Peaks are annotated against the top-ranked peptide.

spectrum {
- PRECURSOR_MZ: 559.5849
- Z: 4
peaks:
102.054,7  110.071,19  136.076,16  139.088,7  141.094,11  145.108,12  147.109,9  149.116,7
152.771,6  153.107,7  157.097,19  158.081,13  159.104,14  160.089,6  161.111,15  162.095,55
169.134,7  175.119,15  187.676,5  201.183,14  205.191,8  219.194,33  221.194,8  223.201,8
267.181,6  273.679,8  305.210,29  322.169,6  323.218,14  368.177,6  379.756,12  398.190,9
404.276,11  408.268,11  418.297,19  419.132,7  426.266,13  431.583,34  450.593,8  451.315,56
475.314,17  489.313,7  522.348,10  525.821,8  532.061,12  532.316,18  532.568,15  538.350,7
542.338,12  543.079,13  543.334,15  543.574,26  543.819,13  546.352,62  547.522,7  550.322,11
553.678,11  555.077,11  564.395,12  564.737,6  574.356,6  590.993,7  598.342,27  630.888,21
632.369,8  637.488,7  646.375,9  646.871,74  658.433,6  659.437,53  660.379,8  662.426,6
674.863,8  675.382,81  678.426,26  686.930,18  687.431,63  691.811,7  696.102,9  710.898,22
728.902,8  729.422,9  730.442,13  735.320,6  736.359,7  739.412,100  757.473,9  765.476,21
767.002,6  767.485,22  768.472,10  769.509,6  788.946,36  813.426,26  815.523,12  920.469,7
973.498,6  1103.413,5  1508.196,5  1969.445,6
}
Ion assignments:
y1 451.32
y9^2 598.34
y10^2 646.87
y10^3 431.58
y11^2 675.38
y11^3 450.59
y12^2 710.90
y13^2 739.41
y14^2 788.95
b1 404.28
b2 475.31
b3 546.35
b4 659.44
b6 815.52
precursor-18^4 555.08
cleaved tag 305.21
Best hit: [+304.2054]-VAAIVGAGPGNGAAFARK[+304.2054] (firm, 99%)
Molecular formula: C86[13C]14H167N29[15N]2O26; Share of listed intensity explained: 38%; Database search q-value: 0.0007; Protein: Uncharacterized protein (PHATRDRAFT_20677, B7G0Q2); Protein's organism: Phaeodactylum tricornutum; Neutral mass: 2234.310 Da; Order not shown by the fragments: G10-R17

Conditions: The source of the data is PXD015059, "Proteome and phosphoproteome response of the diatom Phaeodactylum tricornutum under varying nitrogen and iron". Organism: Phaeodactylum tricornutum. The digest was prepared with trypsin. Which instrument? LTQ Orbitrap Velos.